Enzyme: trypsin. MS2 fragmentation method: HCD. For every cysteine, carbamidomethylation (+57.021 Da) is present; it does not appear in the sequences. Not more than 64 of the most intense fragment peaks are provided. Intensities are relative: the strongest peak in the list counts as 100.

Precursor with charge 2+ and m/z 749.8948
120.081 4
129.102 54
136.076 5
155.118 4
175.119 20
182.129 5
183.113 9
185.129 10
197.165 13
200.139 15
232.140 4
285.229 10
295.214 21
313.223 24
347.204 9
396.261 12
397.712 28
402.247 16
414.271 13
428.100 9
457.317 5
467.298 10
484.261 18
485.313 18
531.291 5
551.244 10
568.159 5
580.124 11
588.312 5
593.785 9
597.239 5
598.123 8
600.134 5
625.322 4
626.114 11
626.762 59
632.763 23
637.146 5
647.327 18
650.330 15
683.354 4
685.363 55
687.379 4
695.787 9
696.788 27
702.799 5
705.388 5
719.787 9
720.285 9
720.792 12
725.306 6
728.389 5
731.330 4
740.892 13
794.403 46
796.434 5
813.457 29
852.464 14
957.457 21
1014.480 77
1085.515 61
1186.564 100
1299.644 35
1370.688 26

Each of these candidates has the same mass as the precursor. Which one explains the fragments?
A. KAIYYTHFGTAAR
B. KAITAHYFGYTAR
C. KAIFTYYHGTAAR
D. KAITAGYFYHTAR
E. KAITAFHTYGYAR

D - KAITAGYFYHTAR.

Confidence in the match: almost certain, 99%
Fragment matches: 120.081 -> immonium F, 136.076 -> immonium Y, 175.119 -> y1, 182.129 -> b2-H2O, 183.113 -> b2-NH3, 185.129 -> internal AI, 200.139 -> b2, 285.229 -> a3, 295.214 -> b3-H2O, 313.223 -> b3, 347.204 -> y3, 396.261 -> b4-H2O, 414.271 -> b4, 467.298 -> b5-H2O, 484.261 -> y4, 485.313 -> b5, 593.785 -> y10(2+), 647.327 -> y5, 650.330 -> y11(2+), 687.379 -> b7-H2O, 705.388 -> b7, 740.892 -> p-H2O(2+), 852.464 -> b8, 957.457 -> y7, 1014.480 -> y8, 1085.515 -> y9, 1186.564 -> y10, 1299.644 -> y11, 1370.688 -> y12